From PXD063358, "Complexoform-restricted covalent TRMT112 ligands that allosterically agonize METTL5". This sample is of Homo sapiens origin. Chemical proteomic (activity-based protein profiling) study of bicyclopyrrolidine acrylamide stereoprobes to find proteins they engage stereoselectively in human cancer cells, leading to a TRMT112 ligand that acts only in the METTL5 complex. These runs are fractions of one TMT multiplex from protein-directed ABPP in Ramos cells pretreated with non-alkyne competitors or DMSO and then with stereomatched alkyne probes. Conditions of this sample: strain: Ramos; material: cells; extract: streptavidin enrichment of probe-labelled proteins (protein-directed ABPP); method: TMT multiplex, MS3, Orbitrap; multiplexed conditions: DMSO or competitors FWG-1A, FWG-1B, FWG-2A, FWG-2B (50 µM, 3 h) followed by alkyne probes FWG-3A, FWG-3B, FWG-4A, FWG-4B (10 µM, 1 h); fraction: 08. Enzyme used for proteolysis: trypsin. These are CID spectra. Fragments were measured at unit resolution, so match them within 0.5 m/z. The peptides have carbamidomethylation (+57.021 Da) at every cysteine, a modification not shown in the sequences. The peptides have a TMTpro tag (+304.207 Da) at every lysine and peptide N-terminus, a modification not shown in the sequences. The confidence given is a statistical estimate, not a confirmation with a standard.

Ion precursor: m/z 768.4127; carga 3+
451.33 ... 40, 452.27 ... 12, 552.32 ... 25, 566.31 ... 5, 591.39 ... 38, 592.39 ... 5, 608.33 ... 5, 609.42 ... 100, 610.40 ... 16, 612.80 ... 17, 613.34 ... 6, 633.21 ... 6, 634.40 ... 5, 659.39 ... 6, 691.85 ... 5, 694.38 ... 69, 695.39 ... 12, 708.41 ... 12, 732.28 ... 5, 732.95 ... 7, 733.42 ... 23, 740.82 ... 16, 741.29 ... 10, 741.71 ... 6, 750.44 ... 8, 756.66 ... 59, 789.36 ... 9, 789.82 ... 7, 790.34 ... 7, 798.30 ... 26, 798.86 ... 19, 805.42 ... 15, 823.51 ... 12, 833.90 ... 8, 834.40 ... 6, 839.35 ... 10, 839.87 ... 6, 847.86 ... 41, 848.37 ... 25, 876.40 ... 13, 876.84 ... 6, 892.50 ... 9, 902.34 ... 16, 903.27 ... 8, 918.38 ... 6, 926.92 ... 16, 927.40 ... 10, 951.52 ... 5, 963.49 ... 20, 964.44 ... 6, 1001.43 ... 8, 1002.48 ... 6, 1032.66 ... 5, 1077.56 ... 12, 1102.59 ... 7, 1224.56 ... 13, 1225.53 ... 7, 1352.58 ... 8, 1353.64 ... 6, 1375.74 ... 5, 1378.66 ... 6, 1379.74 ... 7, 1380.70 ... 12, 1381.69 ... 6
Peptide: FNGAPTANFQQDVGTK (0.99)
Mods: only the fixed ones
Molecular formula: C90[13C]14H161N23[15N]4O31
Share of listed intensity explained: 66%
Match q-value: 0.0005
Protein: Beta-galactoside alpha-2,6-sialyltransferase 1 (ST6GAL1, P15907)
Location: 211-226
Taxon: Homo sapiens
Measured neutral mass: 2302.216 Da
Ions assigned: y(3) 609.42, b(4) 694.38, y(11)²⁺ 756.66, b(13)²⁺ 847.86, y(1) 451.33, y(3)-H2O 591.39, b(12)²⁺ 798.30, y(2) 552.32, b(7) 963.49, b(9)²⁺ 612.80, y(3) isotope 610.40, b(11)²⁺ 740.82, y(12)²⁺ or y(5)-H2O 805.42, b(14)²⁺ 876.40, b(9) 1224.56, b(4) isotope 695.39, b(8) 1077.56, y(5) 823.51, y(4) 708.41, b(15)²⁺ 927.40, b(12)-H2O²⁺ 789.36, b(6) 892.50, b(10) 1352.58, b(9) isotope 1225.53, b(7) isotope 964.44, b(10) isotope 1353.64, y(6) 951.52, b(2) 566.31